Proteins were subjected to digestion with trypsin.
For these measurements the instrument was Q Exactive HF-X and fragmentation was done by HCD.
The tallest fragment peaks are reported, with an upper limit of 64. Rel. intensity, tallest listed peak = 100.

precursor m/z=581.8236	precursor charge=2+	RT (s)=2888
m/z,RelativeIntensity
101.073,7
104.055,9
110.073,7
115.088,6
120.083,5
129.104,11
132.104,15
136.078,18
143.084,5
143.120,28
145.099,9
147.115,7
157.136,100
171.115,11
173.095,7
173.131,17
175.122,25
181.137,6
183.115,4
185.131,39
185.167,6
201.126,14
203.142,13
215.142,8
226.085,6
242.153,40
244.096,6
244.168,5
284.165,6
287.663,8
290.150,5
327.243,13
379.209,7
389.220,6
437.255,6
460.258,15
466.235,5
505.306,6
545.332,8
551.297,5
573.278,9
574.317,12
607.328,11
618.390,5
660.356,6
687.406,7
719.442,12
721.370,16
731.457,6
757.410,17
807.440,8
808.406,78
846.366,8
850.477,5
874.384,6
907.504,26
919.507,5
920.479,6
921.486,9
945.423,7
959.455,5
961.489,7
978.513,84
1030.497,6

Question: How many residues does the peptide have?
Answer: Length: 11 residues.

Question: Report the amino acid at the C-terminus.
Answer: R, arginine.

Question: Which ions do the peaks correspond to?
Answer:
  175.122 y1
  290.150 y2
  389.220 y3
  460.258 y4
  607.328 y5
  721.370 y6
  808.406 y7
  921.486 y8
  978.513 y9
  185.131 b2
  242.153 b3
  961.489 y9-NH3
  157.136 a2
  143.120 int. IG-CO
  171.115 int. IG
  173.131 int. IS-CO
  183.115 int. IS-H2O
  201.126 int. IS
  120.083 Imm-F

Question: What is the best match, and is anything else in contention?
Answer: AIGISNFAVDR (0.99)
Probable second peptide in the scan: AAIGMTLTGTVK, charge 2, m/z 581.84; its peaks: b2 143.084, y1 147.115, y5 505.306, y6 618.390, y7 719.442, y8 850.477, y9 907.504